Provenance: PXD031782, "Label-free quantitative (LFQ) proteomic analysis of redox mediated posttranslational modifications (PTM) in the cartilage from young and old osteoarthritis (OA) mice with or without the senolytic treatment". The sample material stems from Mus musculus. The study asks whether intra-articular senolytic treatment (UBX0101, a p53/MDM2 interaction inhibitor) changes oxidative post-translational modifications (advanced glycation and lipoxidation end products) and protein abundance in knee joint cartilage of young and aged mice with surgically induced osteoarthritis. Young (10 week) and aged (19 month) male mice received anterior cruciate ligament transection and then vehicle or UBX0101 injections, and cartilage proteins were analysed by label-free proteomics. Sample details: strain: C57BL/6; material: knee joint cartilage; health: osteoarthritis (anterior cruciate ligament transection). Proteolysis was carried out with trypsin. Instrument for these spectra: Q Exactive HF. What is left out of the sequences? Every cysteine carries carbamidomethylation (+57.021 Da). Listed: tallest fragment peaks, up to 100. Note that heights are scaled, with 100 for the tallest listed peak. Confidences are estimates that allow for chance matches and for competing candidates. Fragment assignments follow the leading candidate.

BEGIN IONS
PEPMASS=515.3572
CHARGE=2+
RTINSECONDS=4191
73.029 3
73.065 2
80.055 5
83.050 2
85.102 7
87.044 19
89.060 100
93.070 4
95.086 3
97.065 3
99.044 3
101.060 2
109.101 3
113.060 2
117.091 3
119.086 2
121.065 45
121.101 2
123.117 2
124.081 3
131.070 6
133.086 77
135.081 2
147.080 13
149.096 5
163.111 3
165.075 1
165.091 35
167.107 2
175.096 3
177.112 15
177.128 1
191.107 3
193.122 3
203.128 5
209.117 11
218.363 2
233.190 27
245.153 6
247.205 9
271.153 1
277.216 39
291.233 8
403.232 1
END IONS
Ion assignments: nothing assigned
Rank 1: unknown